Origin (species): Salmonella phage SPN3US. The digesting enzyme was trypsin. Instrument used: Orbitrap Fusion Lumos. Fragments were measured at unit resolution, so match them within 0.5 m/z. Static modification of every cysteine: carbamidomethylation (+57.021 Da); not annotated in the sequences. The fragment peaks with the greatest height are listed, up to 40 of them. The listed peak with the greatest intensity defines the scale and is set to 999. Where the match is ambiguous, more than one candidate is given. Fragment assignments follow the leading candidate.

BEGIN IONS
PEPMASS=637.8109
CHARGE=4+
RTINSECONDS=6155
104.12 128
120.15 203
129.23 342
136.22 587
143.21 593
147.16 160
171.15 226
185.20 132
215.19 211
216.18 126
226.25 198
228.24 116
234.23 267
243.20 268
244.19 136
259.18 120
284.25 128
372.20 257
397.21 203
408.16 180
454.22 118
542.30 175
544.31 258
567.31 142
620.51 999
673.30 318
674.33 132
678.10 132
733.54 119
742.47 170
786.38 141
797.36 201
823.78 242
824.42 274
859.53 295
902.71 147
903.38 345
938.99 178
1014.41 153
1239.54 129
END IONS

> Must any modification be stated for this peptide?
No, none to report.

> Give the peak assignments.
147.16 → y1 +K
234.23 → y2 +S
397.21 → y3 +Y
544.31 → y4 +F
786.38 → y6 +IE
1014.41 → y8 +EV
1239.54 → y10 +PK
620.51 → y10++
678.10 → y11++ +D
742.47 → y12++ +E
859.53 → y14++ +AY
903.38 → y15++ +S
171.15 → b2 +GL
284.25 → b3 +I
542.30 → b5 +EE
129.23 → y1-H2O
733.54 → y12-H2O++
143.21 → a2
673.30 → y5 or b6
104.12 → imm. M
120.15 → imm. F
136.22 → imm. Y

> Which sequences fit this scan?
GLIEEMASAYEDPKEVIEFYSK
ID confidence: 99%